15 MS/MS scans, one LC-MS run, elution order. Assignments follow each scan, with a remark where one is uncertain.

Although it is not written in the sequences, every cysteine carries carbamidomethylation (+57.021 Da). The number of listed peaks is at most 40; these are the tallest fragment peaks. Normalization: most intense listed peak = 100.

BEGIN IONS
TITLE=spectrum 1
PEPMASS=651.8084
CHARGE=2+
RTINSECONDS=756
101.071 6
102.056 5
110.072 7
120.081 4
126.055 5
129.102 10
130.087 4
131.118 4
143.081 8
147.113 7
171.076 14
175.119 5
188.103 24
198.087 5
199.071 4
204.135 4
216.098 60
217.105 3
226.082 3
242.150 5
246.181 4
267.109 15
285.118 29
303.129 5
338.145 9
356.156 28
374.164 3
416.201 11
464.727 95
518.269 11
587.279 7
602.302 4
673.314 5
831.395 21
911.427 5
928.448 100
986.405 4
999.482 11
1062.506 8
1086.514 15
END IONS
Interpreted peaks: y1 +R (175.119); y5 (518.269); y8 +PTD (831.395); y8(2+) (416.201); y9 +P (928.448); y9(2+) (464.727); y10 +A (999.482); y11 +S (1086.514); b2 +NT (216.098); b3 +S (303.129); b4 +A (374.164); y9-NH3 (911.427); b2-H2O (198.087); b2-NH3 (199.071); b3-H2O (285.118); b4-H2O (356.156); a2 (188.103); immonium Q (101.071)
Proposed peptide: NTSAPPTDTQGGR isolated at M+1
Estimated probability: 99%
Mods: none | Share of listed intensity explained: 76% | Measured neutral mass: 1301.602 Da (M+1 peak) | Stretches of unproven order: N1-T2, P6-D8, T9-G12

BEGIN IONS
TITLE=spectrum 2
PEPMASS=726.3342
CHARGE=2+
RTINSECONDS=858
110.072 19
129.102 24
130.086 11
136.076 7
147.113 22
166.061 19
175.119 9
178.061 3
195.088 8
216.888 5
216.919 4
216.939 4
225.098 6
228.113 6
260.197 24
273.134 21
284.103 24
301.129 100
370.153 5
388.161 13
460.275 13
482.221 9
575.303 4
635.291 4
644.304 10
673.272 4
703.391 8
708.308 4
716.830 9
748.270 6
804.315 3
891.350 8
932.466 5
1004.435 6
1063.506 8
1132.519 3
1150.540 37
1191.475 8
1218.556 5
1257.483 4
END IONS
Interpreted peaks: y1 +K (147.113); y2 +I (260.197); y4 +AE (460.275); y5 +D (575.303); y6 +K (703.391); y8 +ND (932.466); y9 +M (1063.506); y10 +S (1150.540); y11(2+) +H (644.304); b2 +YH (301.129); b3 +S (388.161); b6 +MND (748.270); b10 (1191.475); y1-H2O (129.102); y1-NH3 (130.086); y10-H2O (1132.519); y11-H2O(2+) (635.291); b3-H2O (370.153); a2 (273.134); p-H2O(2+) (716.830); internal-HS (225.098); immonium H (110.072); immonium Y (136.076)
Proposed peptide: YHSMNDKDAEIK isolated at M+1
Estimated probability: 99%
Mods: none | Share of listed intensity explained: 74% | Measured neutral mass: 1450.654 Da (M+1 peak) | Stretches of unproven order: N5-D6, A9-E10

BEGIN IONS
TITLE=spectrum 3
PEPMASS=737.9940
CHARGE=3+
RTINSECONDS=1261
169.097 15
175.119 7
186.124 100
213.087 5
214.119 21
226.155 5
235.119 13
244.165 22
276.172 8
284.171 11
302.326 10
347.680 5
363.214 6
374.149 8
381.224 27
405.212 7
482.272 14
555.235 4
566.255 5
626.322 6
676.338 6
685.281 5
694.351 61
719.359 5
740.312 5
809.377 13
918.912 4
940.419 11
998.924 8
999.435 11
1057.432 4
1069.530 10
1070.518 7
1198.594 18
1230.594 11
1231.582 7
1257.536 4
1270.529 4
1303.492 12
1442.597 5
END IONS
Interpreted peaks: y2 +HK (284.171); y3 +P (381.224); y4 +T (482.272); y6 +PD (694.351); y6(2+) (347.680); y7 +D (809.377); y8 +M (940.419); y11 +STE (1257.536); y17(2+) (918.912); y18(2+) +C (998.924); b2 +NV (214.119); b3 +C (374.149); y3-H2O (363.214); y6-H2O (676.338); a2 (186.124); internal-DP (213.087); internal-PH (235.119)
Proposed peptide: NVCGLSHANSTEMDPDTPHK isolated at M+2
Estimated probability: 99%
Mods: only the fixed ones | Share of listed intensity explained: 62% | Measured neutral mass: 2210.960 Da (M+2 peak) | Stretches of unproven order: N1-V2, G4-N9, S10-E12, P15-D16, H19-K20

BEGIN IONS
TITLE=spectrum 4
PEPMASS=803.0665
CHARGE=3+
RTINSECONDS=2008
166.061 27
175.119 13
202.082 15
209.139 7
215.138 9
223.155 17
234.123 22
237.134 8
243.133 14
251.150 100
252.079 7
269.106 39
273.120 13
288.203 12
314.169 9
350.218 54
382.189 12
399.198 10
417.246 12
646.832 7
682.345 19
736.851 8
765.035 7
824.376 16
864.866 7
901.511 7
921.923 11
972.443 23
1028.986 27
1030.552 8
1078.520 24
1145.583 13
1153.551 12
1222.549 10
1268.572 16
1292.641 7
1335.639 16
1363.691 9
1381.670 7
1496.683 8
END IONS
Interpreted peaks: y1 +R (175.119); y2 +L (288.203); y3 +E (417.246); y6 +YED (824.376); y9 +SNK (1153.551); y10 +D (1268.572); y11 +I (1381.670); y12 +D (1496.683); y16(2+) (921.923); y17(2+) +T (972.443); y18(2+) +I (1028.986); y19(2+) +V (1078.520); y20(3+) +H (765.035); b2 +LH (251.150); b3 +V (350.218); a2 (223.155); internal-SN (202.082); internal-HV-CO (209.139); internal-IT (215.138); internal-HV (237.134); internal-EL (243.133)
Proposed peptide: LHVITSSTADIDSNKYEDELR isolated at M+1
Estimated probability: 99%
Mods: none | Share of listed intensity explained: 62% | Measured neutral mass: 2406.178 Da (M+1 peak) | Stretches of unproven order: S6-A9, S13-K15, Y16-D18

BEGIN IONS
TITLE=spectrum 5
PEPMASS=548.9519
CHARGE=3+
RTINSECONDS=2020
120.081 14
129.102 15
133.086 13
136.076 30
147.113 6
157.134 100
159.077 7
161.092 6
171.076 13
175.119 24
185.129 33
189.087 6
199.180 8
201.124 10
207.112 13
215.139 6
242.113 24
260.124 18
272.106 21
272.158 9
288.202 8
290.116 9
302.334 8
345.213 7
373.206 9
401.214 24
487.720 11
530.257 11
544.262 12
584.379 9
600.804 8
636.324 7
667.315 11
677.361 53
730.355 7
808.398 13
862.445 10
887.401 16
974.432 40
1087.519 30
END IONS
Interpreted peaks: y1 +R (175.119); y3 +PE (401.214); y4 +E (530.257); y5 +H (667.315); y7 +GY (887.401); y8 +S (974.432); y8(2+) (487.720); y9 +L (1087.519); y9(2+) (544.262); y10(2+) +I (600.804); y11(2+) +A (636.324); b2 +AI (185.129); b4 +TS (373.206); a2 (157.134); a4 (345.213); internal-SA (159.077); internal-TS-CO (161.092); internal-TS-H2O (171.076); internal-TS (189.087); internal-LS (201.124); internal-IT (215.139); internal-TSA-H2O (242.113); internal-TSA (260.124); internal-SAI (272.158); immonium Y (136.076)
Proposed peptide: AITSAILSGYHEPER isolated at M+1
Estimated probability: 99%
Mods: none | Share of listed intensity explained: 70% | Measured neutral mass: 1643.834 Da (M+1 peak) | Stretches of unproven order: A1-I2, T3-S4, G9-Y10, P13-E14

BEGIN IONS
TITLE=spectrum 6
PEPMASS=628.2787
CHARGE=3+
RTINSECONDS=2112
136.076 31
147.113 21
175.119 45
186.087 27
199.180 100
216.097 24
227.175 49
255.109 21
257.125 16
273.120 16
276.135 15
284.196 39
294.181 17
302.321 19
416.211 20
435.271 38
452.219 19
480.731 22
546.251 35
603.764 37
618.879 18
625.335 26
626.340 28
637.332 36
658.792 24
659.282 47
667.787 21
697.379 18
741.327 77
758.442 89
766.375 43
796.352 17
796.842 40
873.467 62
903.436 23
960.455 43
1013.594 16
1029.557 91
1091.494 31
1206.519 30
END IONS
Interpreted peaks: y1 +R (175.119); y3 +LF (435.271); y5 +SD (637.332); y6 +E (766.375); y7 +H (903.436); y7(2+) (452.219); y8 +G (960.455); y8(2+) (480.731); y9 +M (1091.494); y9(2+) (546.251); y10 +D (1206.519); y10(2+) (603.764); y11(2+) +Q (667.787); y12(2+) +F (741.327); b3 +AGG (186.087); b4 +S (273.120); y11-H2O(2+) (658.792); y13-H2O(2+) (796.352); y13-NH3(2+) (796.842); b4-H2O (255.109); b7-NH3 (659.282); internal-SQ (216.097); internal-QF (276.135)
Proposed peptide: AGGSQFQDMGHESDLFR isolated at M+1
Estimated probability: 99%
Mods: none | Share of listed intensity explained: 53% | Measured neutral mass: 1881.814 Da (M+1 peak) | Stretches of unproven order: A1-G3, S13-D14, L15-F16

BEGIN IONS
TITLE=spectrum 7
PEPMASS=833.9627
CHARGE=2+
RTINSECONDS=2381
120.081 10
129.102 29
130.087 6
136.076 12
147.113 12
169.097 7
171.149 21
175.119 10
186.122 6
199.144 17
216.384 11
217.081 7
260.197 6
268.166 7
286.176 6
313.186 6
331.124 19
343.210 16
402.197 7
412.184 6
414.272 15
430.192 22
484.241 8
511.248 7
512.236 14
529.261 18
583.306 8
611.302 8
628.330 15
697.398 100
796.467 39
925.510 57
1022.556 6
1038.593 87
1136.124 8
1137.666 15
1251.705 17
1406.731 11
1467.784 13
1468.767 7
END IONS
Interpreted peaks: y1 +R (175.119); y3 +PA (343.210); y7 (697.398); y8 +V (796.467); y9 +E (925.510); y10 +I (1038.593); y11 +V (1137.666); y12 +N (1251.705); y14 +SE (1467.784); b2 +VV (199.144); b3 +S (286.176); b5 +EN (529.261); b6 +V (628.330); b3-H2O (268.166); b5-H2O (511.248); b5-NH3 (512.236); b6-NH3 (611.302); a2 (171.149); internal-PA (169.097); internal-SE (217.081); internal-SEN (331.124); internal-VSEN (430.192)
Proposed peptide: VVSENVIEVPSGLPAR isolated at M+1
Estimated probability: 99%
Mods: none | Share of listed intensity explained: 75% | Measured neutral mass: 1665.911 Da (M+1 peak) | Stretches of unproven order: P10-L13, P14-A15

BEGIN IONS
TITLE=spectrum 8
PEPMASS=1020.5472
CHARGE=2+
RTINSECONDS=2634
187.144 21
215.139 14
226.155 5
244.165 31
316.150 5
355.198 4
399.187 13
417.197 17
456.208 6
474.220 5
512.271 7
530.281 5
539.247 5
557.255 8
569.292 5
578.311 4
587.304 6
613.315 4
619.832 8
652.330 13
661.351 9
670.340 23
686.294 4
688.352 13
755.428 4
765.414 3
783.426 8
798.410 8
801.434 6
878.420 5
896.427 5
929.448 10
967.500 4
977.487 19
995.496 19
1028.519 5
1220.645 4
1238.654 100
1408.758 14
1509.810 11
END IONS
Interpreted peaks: y2 +PK (244.165); y7 (661.351); y8 +H (798.410); y9 +M (929.448); y10 +V (1028.519); y12 +PL (1238.654); y12(2+) (619.832); y14 +GI (1408.758); y15 +T (1509.810); b2 +TI (215.139); b4 +SD (417.197); b5 +L (530.281); b7 +TG (688.352); b8 +I (801.434); y2-H2O (226.155); y6-NH3 (587.304); y12-H2O (1220.645); b4-H2O (399.187); b5-H2O (512.271); b6-H2O (613.315); b7-H2O (670.340); b8-H2O (783.426); a2 (187.144); internal-ISD (316.150); internal-PLVMH (578.311)
Proposed peptide: TISDLTGIPLVMHGSSSVPK isolated at M+1
Estimated probability: 99%
Mods: none | Share of listed intensity explained: 77% | From protein: fructose-bisphosphate aldolase (QR46_0069, A0A132P0R7) | Measured neutral mass: 2039.080 Da (M+1 peak) | Stretches of unproven order: T1-I2, S3-D4, P9-L10, G14-V18, P19-K20

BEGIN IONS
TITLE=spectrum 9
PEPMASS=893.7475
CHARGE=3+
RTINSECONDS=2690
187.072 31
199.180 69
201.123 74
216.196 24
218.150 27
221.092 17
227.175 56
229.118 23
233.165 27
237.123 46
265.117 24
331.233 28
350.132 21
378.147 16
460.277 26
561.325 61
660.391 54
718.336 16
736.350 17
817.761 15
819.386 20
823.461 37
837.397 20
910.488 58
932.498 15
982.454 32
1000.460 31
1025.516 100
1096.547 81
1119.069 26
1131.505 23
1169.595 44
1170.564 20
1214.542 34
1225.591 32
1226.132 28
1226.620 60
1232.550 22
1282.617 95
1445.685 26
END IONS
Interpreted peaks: y2 +AK (218.150); y3 +L (331.233); y4 +E (460.277); y5 +T (561.325); y6 +V (660.391); y7 +Y (823.461); y8 +S (910.488); y9 +D (1025.516); y10 +A (1096.547); y11 +E (1225.591); y12 +G (1282.617); y13 +Y (1445.685); b2 +EV (229.118); b6 (736.350); b7 +T (837.397); b8 +Y (1000.460); b9 +M (1131.505); b10 +T (1232.550); b6-H2O (718.336); b7-H2O (819.386); b8-H2O (982.454); b10-H2O (1214.542); a2 (201.123); internal-GE (187.072); internal-YG (221.092); internal-YT-CO (237.123); internal-YT (265.117); internal-YGE (350.132)
Proposed peptide: EVTDKYTYMTYGEADSYVTELAK isolated at M+2
Estimated probability: 99%
Mods: none | Share of listed intensity explained: 73% | Measured neutral mass: 2678.221 Da (M+2 peak) | Stretches of unproven order: E1-V2, T3-Y6, A22-K23

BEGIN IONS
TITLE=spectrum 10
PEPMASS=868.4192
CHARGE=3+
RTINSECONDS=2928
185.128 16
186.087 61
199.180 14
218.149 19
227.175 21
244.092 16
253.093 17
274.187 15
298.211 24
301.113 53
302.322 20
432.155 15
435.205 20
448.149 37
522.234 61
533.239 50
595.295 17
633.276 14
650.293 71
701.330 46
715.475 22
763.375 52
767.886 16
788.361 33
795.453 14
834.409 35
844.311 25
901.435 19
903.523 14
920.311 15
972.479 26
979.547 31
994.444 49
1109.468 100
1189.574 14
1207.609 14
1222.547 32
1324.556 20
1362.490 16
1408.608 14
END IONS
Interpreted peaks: y4 (533.239); y6 +PA (701.330); y7 +S (788.361); y9 +AL (972.479)
Proposed peptide: LVEATWACPGM(+15.99)DGLIALSPAPCEK isolated at M+1
Estimated probability: 55%
Measured neutral mass: 2602.236 Da (M+1 peak)

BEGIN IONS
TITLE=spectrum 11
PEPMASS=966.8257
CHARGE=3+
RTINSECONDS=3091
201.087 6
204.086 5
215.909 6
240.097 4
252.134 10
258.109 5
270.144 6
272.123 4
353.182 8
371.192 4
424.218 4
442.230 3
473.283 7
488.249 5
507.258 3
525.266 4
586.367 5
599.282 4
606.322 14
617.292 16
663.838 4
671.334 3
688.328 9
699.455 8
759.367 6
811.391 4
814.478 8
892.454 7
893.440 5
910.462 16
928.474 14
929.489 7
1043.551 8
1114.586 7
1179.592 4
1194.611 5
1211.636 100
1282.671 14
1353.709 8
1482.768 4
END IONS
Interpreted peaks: y4 (473.283); y5 +I (586.367); y6 +L (699.455); y7 +D (814.478); y9 +ND (1043.551); y10 +A (1114.586); y11 +P (1211.636); y11(2+) (606.322); y12 +A (1282.671); y13 +A (1353.709); y14 +E (1482.768); b2 +EQ (258.109); b3 +L (371.192); b4 +A (442.230); b6 +TQ (671.334); b9 +GTV (928.474); y11-NH3 (1194.611); y17-H2O(2+) (892.454); b2-H2O (240.097); b3-H2O (353.182); b4-H2O (424.218); b5-H2O (525.266); b8-H2O (811.391); b9-H2O (910.462); b12-H2O (1179.592); internal-AE (201.087); internal-PAT-H2O (252.134); internal-PAT (270.144); internal-AEA (272.123); internal-PATFA (488.249); internal-PATFAE (617.292)
Proposed peptide: EQLATQGTVPATFAEAAPANDDLINALR isolated at M+1
Estimated probability: 99%
Mods: none | Share of listed intensity explained: 87% | Measured neutral mass: 2897.455 Da (M+1 peak) | Stretches of unproven order: E1-Q2, T5-Q6, G7-V9, P10-A14, N20-D21, N25-R28

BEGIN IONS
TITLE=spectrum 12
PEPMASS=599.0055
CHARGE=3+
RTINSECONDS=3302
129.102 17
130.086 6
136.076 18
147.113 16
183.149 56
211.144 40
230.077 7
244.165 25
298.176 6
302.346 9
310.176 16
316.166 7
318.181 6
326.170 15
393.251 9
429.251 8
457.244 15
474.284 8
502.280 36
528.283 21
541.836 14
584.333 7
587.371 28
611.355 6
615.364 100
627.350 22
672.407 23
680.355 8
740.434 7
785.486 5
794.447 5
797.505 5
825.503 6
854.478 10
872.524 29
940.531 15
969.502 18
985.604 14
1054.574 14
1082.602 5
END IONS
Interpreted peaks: y1 +K (147.113); y2 +Y (310.176); y3 +F (457.244); y4 +A (528.283); y5 +V (627.350); y6 +L (740.434); y7 +N (854.478); y8 +D (969.502); b4 (502.280); b5 +L (615.364); b7 +PI (825.503); b8 +D (940.531); b9 +N (1054.574); b10(2+) +L (584.333); y1-H2O (129.102); y1-NH3 (130.086); a4 (474.284); a5 (587.371); a7 (797.505); internal-LP-CO (183.149); internal-LP (211.144); internal-DN (230.077); internal-VAF (318.181); internal-PID (326.170); immonium Y (136.076)
Proposed peptide: RITMLPIDNLVAFYK isolated at M+1
Estimated probability: 99%
Mods: none | Share of listed intensity explained: 75% | Measured neutral mass: 1793.995 Da (M+1 peak) | Stretches of unproven order: R1-M4, P6-I7

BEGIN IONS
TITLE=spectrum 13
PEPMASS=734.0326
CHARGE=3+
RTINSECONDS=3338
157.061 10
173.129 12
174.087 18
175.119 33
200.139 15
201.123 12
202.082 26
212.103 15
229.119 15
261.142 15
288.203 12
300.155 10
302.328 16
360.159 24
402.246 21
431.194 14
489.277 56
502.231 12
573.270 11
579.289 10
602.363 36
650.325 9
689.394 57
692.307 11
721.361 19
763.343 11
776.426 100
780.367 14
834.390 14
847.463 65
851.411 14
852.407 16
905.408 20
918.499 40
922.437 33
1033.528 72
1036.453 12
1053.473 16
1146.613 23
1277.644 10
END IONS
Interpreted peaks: y1 +R (175.119); y2 +L (288.203); y3 +N (402.246); y4 +S (489.277); y5 +L (602.363); y6 +S (689.394); y7 +S (776.426); y8 +A (847.463); y9 +A (918.499); y10 +D (1033.528); y11 +L (1146.613); y12 +M (1277.644); b2 +NS (202.082); b9 (780.367); b11 +AA (922.437); b12 +M (1053.473); b9-NH3 (763.343); b11-NH3 (905.408); b12-NH3 (1036.453); a2 (174.087); internal-SL-CO (173.129); internal-SL (201.123); internal-PN (212.103); internal-LD (229.119); internal-LDA (300.155); internal-MLD (360.159); internal-AMLD (431.194)
Proposed peptide: NSPNGPAAAAAMLDAASSLSNLR isolated at M+1
Estimated probability: 99%
Mods: none | Share of listed intensity explained: 82% | Measured neutral mass: 2199.076 Da (M+1 peak) | Stretches of unproven order: N1-S2, P3-A9

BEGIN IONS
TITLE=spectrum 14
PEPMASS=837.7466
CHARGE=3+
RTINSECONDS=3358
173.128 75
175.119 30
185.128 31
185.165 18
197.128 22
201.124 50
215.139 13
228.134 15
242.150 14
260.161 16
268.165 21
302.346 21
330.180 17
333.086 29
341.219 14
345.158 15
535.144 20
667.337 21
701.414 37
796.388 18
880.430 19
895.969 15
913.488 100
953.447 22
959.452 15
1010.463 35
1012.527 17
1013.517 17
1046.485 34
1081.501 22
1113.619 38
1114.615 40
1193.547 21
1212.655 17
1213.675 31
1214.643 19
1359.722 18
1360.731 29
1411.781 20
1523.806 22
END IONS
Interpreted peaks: y1 +R (175.119); y5 (701.414); y7 +PD (913.488); y9 +TV (1113.619); y10 +V (1212.655); y11 +F (1359.722); b2 +AL (185.128); b3 +C (345.158); internal-PVA (268.165); internal-CGD (333.086); y9+i (1114.615); y11+i (1360.731)
Proposed peptide: ALCGDSDPVAYFVTVPDHLYLR isolated at M+3
Estimated probability: 90%
Mods: only the fixed ones | Share of listed intensity explained: 39% | Measured neutral mass: 2510.218 Da (M+3 peak) | Stretches of unproven order: A1-L2, G4-Y11, T14-V15, P16-D17, H18-L21

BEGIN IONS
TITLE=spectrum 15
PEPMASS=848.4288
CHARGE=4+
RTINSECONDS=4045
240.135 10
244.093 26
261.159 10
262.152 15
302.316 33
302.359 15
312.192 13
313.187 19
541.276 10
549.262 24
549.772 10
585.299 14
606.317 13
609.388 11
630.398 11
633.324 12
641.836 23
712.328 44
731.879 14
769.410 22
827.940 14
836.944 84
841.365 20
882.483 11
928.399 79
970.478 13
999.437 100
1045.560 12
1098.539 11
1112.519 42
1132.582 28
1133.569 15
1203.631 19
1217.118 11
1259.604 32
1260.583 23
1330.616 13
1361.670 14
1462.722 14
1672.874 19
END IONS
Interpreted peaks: y5 (609.388); y6 +C (769.410); y7 +L (882.483); y8 +Y (1045.560); y9 +S (1132.582); y10 +A (1203.631); y13 +TSA (1462.722); y13(2+) (731.879); y15 +PL (1672.874); y15(2+) (836.944); b12 (1361.670); y15-H2O(2+) (827.940); b2-H2O (240.135); b10-H2O(2+) (549.262); internal-PLT (312.192)
Proposed peptide: EKTGN(+0.98)DLLQDFVDQIPLTSAASYLCHLAIR isolated at M+1
Estimated probability: 55%
Other contenders: EKTGNDLLQ(+0.98)DFVDQIPLTSAASYLCHLAIR isolated at M+1 (confidence 15%); EKTGNDLLQDFVDQ(+0.98)IPLTSAASYLCHLAIR isolated at M+1 (confidence 10%); EKTGNDLLQDFVDQIPLTSAASYLCHLAIR isolated at M+2 (confidence 10%)
The 1 Da shift has two readings: isotope or deamidation.
Measured neutral mass: 3389.686 Da (M+1 peak)

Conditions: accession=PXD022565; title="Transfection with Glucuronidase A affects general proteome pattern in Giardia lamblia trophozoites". organism=Giardia duodenalis assemblage B. Sample details: strain: WBC6; material: trophozoites; genotype: wild type (untransfected); medium: modified TYI-S-33. The proteins had been digested by trypsin. Setup: Q Exactive HF, HCD.